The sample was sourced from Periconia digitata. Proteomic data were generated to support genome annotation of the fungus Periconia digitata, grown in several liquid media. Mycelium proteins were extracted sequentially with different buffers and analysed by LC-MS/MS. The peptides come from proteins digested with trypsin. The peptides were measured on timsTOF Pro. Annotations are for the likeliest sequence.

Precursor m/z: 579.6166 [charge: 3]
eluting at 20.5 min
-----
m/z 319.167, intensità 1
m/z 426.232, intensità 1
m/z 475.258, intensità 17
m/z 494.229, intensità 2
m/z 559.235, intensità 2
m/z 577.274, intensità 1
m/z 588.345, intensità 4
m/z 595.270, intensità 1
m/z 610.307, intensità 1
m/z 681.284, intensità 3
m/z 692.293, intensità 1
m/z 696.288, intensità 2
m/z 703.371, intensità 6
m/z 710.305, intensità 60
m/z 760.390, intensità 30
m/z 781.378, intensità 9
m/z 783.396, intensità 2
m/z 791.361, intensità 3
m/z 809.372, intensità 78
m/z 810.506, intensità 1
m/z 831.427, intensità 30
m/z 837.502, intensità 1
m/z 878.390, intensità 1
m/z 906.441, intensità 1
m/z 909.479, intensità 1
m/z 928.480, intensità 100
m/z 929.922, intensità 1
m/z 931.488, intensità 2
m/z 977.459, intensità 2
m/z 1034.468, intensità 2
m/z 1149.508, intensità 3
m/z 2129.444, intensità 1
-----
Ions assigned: 319.167 = y3 +SGR | 475.258 = y5 +GV | 588.345 = y6 +I | 703.371 = y7 +D | 760.390 = y8 +G | 831.427 = y9 +A | 928.480 = y10 +P | 494.229 = b5 | 595.270 = b6 +T | 710.305 = b7 +D | 809.372 = b8 +V | 977.459 = b10 +PA | 1034.468 = b11 +G | 1149.508 = b12 +D | 577.274 = b6-H2O | 692.293 = b7-H2O | 791.361 = b8-H2O | 781.378 = a8
Peptide call: HIGADTDVPAGDIGVSGR
Match confidence: high
Modifications: none
Share of listed intensity explained: 94%
Bonds covered: 10 of 17
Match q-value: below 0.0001
Protein: Glutamate dehydrogenase (PDIGIT_LOCUS11818, A0A9W4UM32)
Position in protein: 142-159
Protein's organism: Periconia digitata
Measured neutral mass: 1735.828 Da